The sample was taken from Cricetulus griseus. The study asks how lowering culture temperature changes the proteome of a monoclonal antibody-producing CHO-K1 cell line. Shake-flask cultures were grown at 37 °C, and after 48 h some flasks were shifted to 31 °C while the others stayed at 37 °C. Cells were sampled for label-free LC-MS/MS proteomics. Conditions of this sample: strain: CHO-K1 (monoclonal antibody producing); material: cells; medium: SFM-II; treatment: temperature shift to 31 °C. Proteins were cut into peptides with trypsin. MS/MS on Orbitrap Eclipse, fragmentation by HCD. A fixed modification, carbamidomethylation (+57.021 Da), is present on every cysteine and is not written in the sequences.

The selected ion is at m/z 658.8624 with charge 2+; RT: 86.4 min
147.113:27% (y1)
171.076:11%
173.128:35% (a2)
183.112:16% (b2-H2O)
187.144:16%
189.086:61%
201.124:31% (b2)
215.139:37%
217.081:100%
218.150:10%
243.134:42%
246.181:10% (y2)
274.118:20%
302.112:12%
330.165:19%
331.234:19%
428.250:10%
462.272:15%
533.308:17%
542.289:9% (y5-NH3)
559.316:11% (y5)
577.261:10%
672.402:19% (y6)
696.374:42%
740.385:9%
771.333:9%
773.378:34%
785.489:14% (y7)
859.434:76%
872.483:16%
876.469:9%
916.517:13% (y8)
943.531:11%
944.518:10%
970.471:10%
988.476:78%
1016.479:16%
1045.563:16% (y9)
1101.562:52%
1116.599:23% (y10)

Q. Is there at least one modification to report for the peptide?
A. None to report.

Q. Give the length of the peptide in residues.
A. Length: 12 residues.

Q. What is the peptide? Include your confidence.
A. VTAEMLLQNAVK
Reliability: 99%
Alternatives: -
Likely also present: SEIEYYAMLAK, 2+, precursor 659.32. Ions: 217.081 = b2; 218.150 = y2; 330.165 = b3; 331.234 = y3; 462.272 = y4; 533.308 = y5; 696.374 = y6; 859.434 = y7; 988.476 = y8; 1101.562 = y9